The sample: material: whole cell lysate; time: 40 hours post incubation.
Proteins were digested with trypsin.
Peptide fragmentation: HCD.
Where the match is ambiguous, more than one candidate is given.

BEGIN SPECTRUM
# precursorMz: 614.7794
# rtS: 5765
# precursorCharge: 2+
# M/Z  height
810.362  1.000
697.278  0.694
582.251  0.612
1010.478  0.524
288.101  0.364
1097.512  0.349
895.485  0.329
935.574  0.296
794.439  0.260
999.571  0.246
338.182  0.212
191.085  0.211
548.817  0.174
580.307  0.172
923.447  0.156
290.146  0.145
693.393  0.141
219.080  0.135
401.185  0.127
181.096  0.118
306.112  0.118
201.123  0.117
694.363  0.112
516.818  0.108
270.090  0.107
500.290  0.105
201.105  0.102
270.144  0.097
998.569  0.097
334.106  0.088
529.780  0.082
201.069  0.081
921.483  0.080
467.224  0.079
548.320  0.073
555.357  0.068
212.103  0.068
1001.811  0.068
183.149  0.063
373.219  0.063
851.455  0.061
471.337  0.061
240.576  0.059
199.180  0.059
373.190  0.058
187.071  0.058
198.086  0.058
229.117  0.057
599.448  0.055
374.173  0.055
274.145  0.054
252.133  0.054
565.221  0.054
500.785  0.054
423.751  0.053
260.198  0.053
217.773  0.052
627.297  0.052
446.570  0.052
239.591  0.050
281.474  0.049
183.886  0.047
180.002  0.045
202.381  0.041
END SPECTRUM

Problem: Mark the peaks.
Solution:
290.146	y2
582.251	y4
697.278	y5
923.447	y7
1010.478	y8
1097.512	y9
219.080	b2
306.112	b3
810.362	b7
565.221	y4-NH3
201.069	b2-H2O
288.101	b3-H2O
401.185	b4-H2O
191.085	a2
201.123	internal SI
229.117	internal LD

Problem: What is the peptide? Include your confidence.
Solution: MSSILDYEDR
Estimated confidence: confident
Next best: none
Likely co-fragmented peptide: DAM[+15.9949]TTLLEYR (2+, m/z 614.80): b2 187.071, b3 334.106, y2 338.182, y3 467.224, y4 580.307, y5 693.393, y6 794.439, y7 895.485